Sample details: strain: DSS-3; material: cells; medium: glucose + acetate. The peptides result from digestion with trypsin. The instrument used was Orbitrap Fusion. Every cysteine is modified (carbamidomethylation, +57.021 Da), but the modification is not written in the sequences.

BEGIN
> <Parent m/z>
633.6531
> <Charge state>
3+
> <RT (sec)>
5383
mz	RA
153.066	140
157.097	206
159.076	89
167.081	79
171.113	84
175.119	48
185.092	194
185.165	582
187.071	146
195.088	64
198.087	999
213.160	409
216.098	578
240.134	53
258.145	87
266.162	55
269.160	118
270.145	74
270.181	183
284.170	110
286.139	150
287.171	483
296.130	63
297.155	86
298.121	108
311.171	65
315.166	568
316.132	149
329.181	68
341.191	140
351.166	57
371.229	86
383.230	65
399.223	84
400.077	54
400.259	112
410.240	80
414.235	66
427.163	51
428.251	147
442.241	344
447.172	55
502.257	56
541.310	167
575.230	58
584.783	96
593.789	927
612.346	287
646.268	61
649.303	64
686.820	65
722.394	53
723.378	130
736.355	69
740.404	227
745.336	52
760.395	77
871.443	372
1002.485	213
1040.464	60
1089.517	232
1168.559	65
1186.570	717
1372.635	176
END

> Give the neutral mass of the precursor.
Evaluating 3 × (m/z − 1.00728) gives 1897.937 Da.

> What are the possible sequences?
GSAVIVGEPSMMQAVTGHK (near certain, 99%)

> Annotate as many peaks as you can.
y2 +HK: 284.17
y3 +G: 341.19
y4 +T: 442.24
y5 +V: 541.31
y6 +A: 612.35
y7 +Q: 740.40
y8 +M: 871.44
y9 +M: 1002.49
y10 +S: 1089.52
y11 +P: 1186.57
y11(2+): 593.79
y13 +GE: 1372.64
y13(2+): 686.82
y14(2+) +V: 736.36
b3 +GSA: 216.10
b4 +V: 315.17
b5 +I: 428.25
y2-18: 266.16
y7-18: 722.39
y7-17: 723.38
y11-18: 1168.56
y11-18(2+): 584.78
y12-18(2+): 649.30
b3-18: 198.09
b4-18: 297.16
b5-18: 410.24
a4: 287.17
int. VG: 157.10
int. SA: 159.08
int. PS-18: 167.08
int. AV: 171.11
int. PS: 185.09
int. VI-28: 185.17
int. GE: 187.07
int. GH: 195.09
int. VI: 213.16
int. SAV-18: 240.13
int. SAV: 258.15
int. IVG: 270.18
int. VGE: 286.14
int. PSM-18: 298.12
int. PSM: 316.13
int. AVTG: 329.18
int. SAVI: 371.23
int. IVGE: 399.22
int. PSMM: 447.17
int. PSMMQ: 575.23
int. PSMMQA: 646.27

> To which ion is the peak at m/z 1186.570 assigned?
At m/z 1186.570: y11, corresponding to the last 11 residues (PSMMQAVTGHK), charge 1+.

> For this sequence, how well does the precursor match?
The computed m/z is 633.6536; the error is therefore -0.8 ppm.

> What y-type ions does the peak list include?
y2, y3, y4, y5, y6, y7, y8, y9, y10, y11, y13 and y14.

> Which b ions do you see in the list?
b3, b4 and b5.